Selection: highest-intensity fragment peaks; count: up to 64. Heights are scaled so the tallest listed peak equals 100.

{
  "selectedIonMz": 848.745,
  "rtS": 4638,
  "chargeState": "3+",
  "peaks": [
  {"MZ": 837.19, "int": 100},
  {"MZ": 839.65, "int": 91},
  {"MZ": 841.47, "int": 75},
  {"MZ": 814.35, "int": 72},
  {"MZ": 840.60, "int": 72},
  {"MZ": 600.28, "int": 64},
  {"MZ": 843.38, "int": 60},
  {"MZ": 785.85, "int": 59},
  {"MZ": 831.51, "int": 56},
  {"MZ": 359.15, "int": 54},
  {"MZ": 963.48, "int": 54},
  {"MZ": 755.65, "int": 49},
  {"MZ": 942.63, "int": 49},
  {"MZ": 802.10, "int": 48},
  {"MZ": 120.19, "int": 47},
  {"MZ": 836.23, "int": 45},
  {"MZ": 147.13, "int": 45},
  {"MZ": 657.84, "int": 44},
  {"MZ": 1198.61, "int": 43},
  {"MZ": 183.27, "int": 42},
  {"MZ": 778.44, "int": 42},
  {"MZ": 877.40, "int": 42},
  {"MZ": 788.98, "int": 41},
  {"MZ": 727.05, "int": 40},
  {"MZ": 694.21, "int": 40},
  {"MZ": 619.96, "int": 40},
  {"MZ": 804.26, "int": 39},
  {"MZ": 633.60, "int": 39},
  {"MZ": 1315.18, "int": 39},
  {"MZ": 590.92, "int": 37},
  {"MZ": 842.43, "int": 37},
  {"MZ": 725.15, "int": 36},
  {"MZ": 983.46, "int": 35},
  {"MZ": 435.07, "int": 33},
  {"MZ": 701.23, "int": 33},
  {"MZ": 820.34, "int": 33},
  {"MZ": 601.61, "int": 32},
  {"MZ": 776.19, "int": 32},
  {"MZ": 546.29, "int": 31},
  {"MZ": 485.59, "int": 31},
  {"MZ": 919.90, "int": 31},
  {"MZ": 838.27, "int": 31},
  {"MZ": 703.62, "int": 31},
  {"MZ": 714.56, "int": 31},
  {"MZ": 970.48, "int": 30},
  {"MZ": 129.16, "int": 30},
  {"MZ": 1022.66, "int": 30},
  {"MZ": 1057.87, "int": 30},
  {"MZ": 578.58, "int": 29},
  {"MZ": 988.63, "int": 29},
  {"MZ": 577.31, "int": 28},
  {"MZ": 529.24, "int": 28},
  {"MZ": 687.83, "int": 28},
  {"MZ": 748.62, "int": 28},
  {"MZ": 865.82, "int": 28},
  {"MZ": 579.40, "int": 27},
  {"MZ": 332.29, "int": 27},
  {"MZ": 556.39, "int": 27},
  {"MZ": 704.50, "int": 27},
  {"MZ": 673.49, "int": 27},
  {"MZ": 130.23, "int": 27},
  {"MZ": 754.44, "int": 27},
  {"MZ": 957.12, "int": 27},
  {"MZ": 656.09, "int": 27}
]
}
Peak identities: imm F at 120.19; y5 at 529.24; y12(2+) at 600.28; b11(2+) at 673.49; b6 at 694.21; y14(2+) at 714.56; b7 at 841.47; b7 M+1 at 842.43; b8 at 970.48; y10 at 988.63; y12 at 1198.61
Hits:
1. M(+15.99)REGGFFEFQTPILTASSPEGAR (strong)
Modified residues: oxidation on M1
Bonds covered: 7 of 22
Protein's organism: Methylorubrum extorquens
Stretches of unproven order: M1-F6, Q10-T11, P12-I13, L14-S18, P19-R23

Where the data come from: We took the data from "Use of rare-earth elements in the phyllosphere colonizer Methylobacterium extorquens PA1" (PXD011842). This one is from Methylorubrum extorquens PA1. Cells lysed in 8 M urea by sonication, reduced with TCEP, alkylated with iodoacetamide, trypsin-digested, C18-desalted; nanoLC on a 50 cm EASY-Spray C18 column, Orbitrap Fusion DDA top-speed with HCD and ion-trap MS2. Protein digestion was performed with trypsin. The instrument was Orbitrap Fusion, and the fragmentation method was HCD. Low-resolution MS/MS; allow 0.5 m/z on fragment masses.